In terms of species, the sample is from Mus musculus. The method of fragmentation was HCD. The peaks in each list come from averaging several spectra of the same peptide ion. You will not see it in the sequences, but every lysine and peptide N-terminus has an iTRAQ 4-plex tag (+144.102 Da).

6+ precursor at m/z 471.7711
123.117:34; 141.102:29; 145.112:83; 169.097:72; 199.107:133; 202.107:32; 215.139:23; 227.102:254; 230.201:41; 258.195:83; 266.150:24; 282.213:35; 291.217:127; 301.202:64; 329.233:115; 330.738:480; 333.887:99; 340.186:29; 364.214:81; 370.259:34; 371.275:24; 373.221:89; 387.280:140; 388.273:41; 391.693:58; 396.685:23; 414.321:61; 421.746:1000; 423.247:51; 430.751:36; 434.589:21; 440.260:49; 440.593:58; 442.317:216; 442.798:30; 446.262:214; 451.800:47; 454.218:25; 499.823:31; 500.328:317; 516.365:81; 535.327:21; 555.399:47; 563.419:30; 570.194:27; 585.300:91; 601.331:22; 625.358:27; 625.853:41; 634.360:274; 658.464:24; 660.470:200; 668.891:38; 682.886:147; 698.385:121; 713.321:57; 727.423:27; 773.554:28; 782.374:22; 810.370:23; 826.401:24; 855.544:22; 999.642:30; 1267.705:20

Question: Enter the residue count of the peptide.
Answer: It contains 21 residues.

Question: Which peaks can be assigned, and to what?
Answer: 141.102 PA-CO internal | 145.112 cleaved tag | 169.097 PA internal | 199.107 PE-CO internal | 215.139 IT internal | 227.102 PE internal | 230.201 a(1) | 258.195 b(1) | 266.150 PPA internal | 282.213 y(2)^2+ | 291.217 y(1) | 329.233 b(2) | 330.738 y(3)^2+ | 333.887 y(6)^3+ | 340.186 PEI internal | 370.259 PK internal | 387.280 y(4)^2+ | 414.321 a(3) | 442.317 b(3) | 442.798 y(5)-H2O^2+ | 451.800 y(5)^2+ | 500.328 y(6)^2+ | 535.327 b(8)^2+ | 555.399 b(4) | 563.419 y(2) | 634.360 b(10)-H3PO4^2+ | 660.470 y(3) | 682.886 b(11)-H3PO4^2+ | 773.554 y(4) | 999.642 y(6) | 1267.705 b(10)-H3PO4

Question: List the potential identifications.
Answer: IAIITQREES[Phospho]PPPAVPEIPKK (confidence 98%)